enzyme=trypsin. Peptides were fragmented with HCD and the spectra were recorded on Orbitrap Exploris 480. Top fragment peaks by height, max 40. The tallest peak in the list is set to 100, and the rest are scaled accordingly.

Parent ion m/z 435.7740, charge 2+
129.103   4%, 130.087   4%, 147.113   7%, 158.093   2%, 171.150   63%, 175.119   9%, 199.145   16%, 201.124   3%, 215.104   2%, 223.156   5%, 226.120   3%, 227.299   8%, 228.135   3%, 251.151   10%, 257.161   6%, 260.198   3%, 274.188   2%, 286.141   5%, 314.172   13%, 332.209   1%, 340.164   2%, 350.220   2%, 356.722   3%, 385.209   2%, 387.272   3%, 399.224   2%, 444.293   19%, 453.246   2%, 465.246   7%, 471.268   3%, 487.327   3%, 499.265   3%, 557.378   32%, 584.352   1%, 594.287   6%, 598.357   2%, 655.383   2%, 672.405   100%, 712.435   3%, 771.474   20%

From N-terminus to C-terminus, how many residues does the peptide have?
The peptide has 8 residues.

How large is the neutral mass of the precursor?
869.533 Da, i.e. (m/z − 1.00728) × 2.

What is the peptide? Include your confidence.
VVDLGIVR - 0.99

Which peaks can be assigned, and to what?
y1+ (175.119), y2+ (274.188), y3+ (387.272), y4+ (444.293), y5+ (557.378), y6+ (672.405), y7+ (771.474), b2+ (199.145), b3+ (314.172), y1-NH3+ (158.093), y2-NH3+ (257.161), y6-NH3+ (655.383), a2+ (171.150), internal VD (215.104), internal DLG (286.141), internal VDLG (385.209), internal DLGI (399.224)

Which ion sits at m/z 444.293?
The annotation at m/z 444.293 is y4+, which stands for the last 4 residues (GIVR), charge 1+.